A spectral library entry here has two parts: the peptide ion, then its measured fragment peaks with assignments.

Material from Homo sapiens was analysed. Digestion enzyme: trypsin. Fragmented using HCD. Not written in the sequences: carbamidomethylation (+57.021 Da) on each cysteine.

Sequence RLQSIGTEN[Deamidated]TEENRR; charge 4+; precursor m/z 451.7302
129.1026 549
130.0865 104
136.0759 506
141.0664 77 int(GT-H2O)
147.1128 90
155.0818 70
157.1090 90 y1-H2O
159.0769 68 int(GT)
172.1165 132
173.1290 94
175.1192 351 y1
203.1031 84 int(TE-CO)
207.1133 124
217.1372 320
223.1356 62 y3++
225.1711 123
226.1547 89
231.0983 66 int(TE)
232.1408 61
234.1404 83 b4-H2O++
242.1987 85 a2
270.1089 69
270.1926 273 b2
276.6846 56
287.2201 113
287.6571 59 y4++
331.2218 134 y2
370.2560 89 a3
394.1912 73 y6-NH3++
398.2506 386 b3
402.7023 711 y6++
428.2359 101 y3-NH3
440.2637 95
444.5457 94
457.2889 482 a4
460.2155 312 y7++
467.2740 402 b4-H2O
474.2787 63
481.5725 57
485.2839 999 b4
487.2428 181
506.5697 77
515.7338 81 y8-H2O++
524.7351 165 y8++
525.5892 56
536.2882 89
543.5937 58
549.2679 187
555.8132 108
557.2797 73 y4-NH3
558.2752 56
564.2424 71
570.3698 124 a5
575.2611 89 y9++
594.7682 219 y10-H2O++
598.3699 94 b5
603.2799 89
603.7720 556 y10++
642.3601 79
655.3879 75 b6
686.3201 103 y5-NH3
876.5169 87
902.3997 83 y7-NH3
947.5576 73
Reliability: confident